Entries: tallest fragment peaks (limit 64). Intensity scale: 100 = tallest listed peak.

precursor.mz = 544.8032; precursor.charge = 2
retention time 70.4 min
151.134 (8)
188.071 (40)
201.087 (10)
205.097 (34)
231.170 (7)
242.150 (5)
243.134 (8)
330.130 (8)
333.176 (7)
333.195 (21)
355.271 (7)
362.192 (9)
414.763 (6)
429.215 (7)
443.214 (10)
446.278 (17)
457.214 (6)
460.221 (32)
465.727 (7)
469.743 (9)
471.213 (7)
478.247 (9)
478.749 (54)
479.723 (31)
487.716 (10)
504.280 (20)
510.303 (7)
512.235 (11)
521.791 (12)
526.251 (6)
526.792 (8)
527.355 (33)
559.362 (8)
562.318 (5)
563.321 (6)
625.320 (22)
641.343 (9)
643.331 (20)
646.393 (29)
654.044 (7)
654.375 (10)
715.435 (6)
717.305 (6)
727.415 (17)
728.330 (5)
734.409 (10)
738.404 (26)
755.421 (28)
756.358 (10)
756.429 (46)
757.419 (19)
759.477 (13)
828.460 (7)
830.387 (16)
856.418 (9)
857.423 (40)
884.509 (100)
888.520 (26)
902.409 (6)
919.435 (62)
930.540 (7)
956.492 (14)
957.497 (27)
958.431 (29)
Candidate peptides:
- AEELSILKW	99%
Elemental formula: C51H81N11O15
Explained intensity: 33%
Backbone bonds with an ion: 7 of 8
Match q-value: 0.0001
Protein's organism: Homo sapiens
Measured neutral mass: 1087.592 Da
Residues whose order the peaks leave open: A1-E2
Fragment assignments: 884.51: b8, 205.10: y1, 646.39: y5, 888.52: y7, 738.40: b7-H2O, 625.32: b6-H2O, 333.20: y2, 643.33: b6, 446.28: y3, 759.48: y6, 512.24: b5-H2O, 443.21: b4, 201.09: b2, 559.36: y4, 330.13: b3, 355.27: internal ILK
Further peaks fit a co-eluting peptide: GLYDMHIQL/2 at m/z 545.27, with 510.30: y4, 641.34: y5, 717.31: b6, 830.39: b7, 919.44: y7

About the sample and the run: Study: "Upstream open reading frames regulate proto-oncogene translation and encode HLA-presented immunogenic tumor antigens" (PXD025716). The sample material stems from Homo sapiens. HLA class I immunoaffinity purification with pan-HLA antibody W6/32 from CD34-enriched progenitor cells; peptides separated on 25 cm PepMap nano-LC column, 90 min gradient, Orbitrap Fusion Lumos, data-dependent top-speed CID, m/z 400–650. Sample conditions: material: CD34-enriched hematopoietic progenitor cells from mobilized blood; clinical group: benign (no hematological malignancy); extract: HLA class I peptides (W6/32 immunoaffinity); method: nano-LC-MS/MS, Orbitrap Fusion Lumos, CID, positive. Keep in mind that nobody digested this sample with a protease before measuring it. The technique used to fragment the peptides was CID.